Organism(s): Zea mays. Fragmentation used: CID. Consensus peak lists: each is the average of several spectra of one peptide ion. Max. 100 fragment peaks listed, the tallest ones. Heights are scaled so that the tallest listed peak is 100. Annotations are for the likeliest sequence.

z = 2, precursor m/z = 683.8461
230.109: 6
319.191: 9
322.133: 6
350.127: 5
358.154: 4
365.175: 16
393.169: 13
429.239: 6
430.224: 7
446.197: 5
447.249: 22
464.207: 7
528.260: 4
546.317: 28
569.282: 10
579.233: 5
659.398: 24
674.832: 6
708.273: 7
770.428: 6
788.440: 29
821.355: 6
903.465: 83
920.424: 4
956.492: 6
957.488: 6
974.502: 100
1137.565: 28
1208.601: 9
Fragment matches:
319.191,y(3)
447.249,y(4)
546.317,y(5)
659.398,y(6)
788.440,y(7)
903.465,y(8)
974.502,y(9)
1137.565,y(10)
569.282,y(10)²⁺
1208.601,y(11)
230.109,b(3)
393.169,b(4)
464.207,b(5)
579.233,b(6)
708.273,b(7)
821.355,b(8)
920.424,b(9)
429.239,y(4)-H2O
430.224,y(4)-NH3
770.428,y(7)-H2O
956.492,y(9)-H2O
446.197,b(5)-H2O
365.175,a(4)
674.832,p-H2O²⁺
322.133,internal SAY
350.127,internal YAD
358.154,internal DEL
957.488,y(9)-H2O 13C
Rank 1: ASAYADELVQTAK - 99%
Calculated monoisotopic mass: 1365.6776 Da | Order not fixed by the main ion series: A1-S2, T11-K13